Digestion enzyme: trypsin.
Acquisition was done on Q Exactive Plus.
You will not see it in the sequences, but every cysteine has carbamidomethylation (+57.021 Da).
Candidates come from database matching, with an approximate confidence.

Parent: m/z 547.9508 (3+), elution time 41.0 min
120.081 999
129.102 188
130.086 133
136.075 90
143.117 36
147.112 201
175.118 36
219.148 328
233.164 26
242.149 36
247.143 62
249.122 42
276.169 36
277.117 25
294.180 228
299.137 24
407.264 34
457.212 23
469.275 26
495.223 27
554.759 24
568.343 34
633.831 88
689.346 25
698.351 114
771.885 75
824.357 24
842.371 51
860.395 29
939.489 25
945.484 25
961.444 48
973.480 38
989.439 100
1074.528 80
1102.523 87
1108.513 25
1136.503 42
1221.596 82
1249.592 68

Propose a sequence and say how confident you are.
VFEGNRPSNSFLFK [high]

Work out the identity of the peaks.
y1+ +K 147.112; y2+ +F 294.180; y3+ +L 407.264; y8+ 939.489; y11++ +GNR 633.831; y12++ +E 698.351; y13++ +F 771.885; b2+ +VF 247.143; y1-H2O+ 129.102; y1-NH3+ 130.086; y2-H2O+ 276.169; y12-H2O++ 689.346; a2+ 219.148; int FE-CO 249.122; int FE 277.117; int EGNR 457.212; immonium F 120.081

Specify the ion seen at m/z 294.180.
m/z 294.180: y2+, the last 2 residues (FK), charge 1+.

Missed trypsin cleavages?
No missed cleavages.

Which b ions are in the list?
b2.

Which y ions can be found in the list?
y1, y2, y3, y8, y11, y12 and y13.